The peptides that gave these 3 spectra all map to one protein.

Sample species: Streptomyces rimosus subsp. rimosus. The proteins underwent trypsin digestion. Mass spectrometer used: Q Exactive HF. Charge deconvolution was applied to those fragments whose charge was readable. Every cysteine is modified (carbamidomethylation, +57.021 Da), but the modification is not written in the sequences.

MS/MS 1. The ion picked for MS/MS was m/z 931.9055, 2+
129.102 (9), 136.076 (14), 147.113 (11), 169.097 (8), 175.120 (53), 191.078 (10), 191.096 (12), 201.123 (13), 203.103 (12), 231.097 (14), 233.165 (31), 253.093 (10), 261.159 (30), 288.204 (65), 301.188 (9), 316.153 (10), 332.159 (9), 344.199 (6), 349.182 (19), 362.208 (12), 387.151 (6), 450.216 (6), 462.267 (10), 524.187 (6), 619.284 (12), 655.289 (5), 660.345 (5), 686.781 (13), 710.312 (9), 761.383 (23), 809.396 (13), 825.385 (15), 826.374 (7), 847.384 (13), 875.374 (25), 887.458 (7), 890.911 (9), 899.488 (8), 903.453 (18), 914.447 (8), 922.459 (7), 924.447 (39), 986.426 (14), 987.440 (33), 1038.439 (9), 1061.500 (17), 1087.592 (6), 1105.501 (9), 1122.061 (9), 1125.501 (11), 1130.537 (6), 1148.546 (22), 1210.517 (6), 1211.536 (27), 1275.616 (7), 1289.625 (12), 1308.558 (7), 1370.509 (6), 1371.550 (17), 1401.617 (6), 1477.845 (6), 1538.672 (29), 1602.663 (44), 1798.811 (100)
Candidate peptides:
1. LFTECSHYSEM[+15.9949]ISSR (99%)
Assigned peaks: 136.076: imm. Y; 175.120: y1; 233.165: a2; 261.159: b2; 332.159: y3-NH3; 344.199: b3-H2O; 349.182: y3; 362.208: b3; 462.267: y4; 686.781: y11++; 761.383: y7-CH4SO; 825.385: y7; 875.374: b7; 924.447: y8-CH4SO; 1038.439: b8; 1061.500: y9-CH4SO; 1125.501: y9; 1308.558: y11-CH4SO; 1602.663: y13

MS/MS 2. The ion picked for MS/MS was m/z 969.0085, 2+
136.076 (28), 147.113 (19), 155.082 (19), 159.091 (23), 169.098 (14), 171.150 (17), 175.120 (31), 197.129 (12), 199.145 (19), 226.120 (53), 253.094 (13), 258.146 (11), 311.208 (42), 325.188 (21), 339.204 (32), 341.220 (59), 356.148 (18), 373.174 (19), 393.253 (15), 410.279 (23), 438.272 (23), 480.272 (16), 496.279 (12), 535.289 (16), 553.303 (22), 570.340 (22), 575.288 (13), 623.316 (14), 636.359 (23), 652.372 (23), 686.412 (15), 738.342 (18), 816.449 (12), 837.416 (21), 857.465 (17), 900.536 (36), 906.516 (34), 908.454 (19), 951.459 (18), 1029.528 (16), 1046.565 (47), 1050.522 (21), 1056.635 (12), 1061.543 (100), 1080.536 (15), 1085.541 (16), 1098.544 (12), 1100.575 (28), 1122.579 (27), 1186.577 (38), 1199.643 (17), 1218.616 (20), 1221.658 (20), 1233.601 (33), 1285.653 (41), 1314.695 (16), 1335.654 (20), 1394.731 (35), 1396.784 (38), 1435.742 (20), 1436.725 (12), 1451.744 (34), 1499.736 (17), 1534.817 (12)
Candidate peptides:
1. GPALVDVVTDPNALSM[+15.9949]PPK (99%)
Assigned peaks: 147.113: y1; 155.082: b2; 226.120: b3; 311.208: a4; 339.204: b4; 341.220: y3; 410.279: a5; 438.272: b5; 496.279: int. PALVD; 535.289: b6-H2O; 553.303: b6; 575.288: y5; 652.372: b7; 1046.565: b11-H2O; 1085.541: y10; 1122.579: y11-CH4SO; 1186.577: y11; 1221.658: y12-CH4SO; 1285.653: y12; 1435.742: y14-CH4SO; 1499.736: y14; 1534.817: y15-CH4SO

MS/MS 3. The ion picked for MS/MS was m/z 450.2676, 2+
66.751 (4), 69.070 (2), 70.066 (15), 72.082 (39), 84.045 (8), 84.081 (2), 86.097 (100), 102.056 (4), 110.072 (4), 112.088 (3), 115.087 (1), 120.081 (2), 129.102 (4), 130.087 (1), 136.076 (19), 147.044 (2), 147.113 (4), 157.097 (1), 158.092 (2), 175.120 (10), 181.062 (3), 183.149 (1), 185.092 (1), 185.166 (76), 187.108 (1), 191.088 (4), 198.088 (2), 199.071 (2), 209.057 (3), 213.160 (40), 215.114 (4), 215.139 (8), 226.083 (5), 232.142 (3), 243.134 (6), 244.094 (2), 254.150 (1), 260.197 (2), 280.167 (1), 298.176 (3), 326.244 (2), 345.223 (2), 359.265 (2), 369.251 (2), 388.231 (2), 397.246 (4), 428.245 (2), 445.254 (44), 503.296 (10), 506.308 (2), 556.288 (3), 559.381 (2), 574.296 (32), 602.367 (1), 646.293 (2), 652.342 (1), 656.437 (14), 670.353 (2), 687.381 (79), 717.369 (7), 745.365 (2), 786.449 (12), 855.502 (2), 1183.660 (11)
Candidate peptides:
1. IVLEGGVGR (99%)
Assigned peaks: 72.082: imm. V; 84.045: imm. E-H2O; 86.097: imm. L/I; 102.056: imm. E; 112.088: imm. R-NH3; 129.102: int. GV-CO; 157.097: int. GV; 158.092: y1-NH3; 175.120: y1; 185.166: a2; 213.160: b2; 215.114: y2-NH3; 215.139: int. LE-CO; 226.083: int. EGG-H2O; 232.142: y2; 243.134: int. LE; 244.094: int. EGG; 326.244: b3; 388.231: y4; 445.254: y5; 556.288: y6-H2O; 574.296: y6; 670.353: y7-NH3; 687.381: y7; 786.449: y8

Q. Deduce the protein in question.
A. Pyruvate dehydrogenase (Ubiquinone) (poxB, A0ABY3YVT6).

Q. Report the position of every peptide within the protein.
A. LFTECSHYSEMISSR (121-135), GPALVDVVTDPNALSMPPK (523-541), IVLEGGVGR (557-565).

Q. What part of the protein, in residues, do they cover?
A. covered=43; length=580 residues; coverage=7%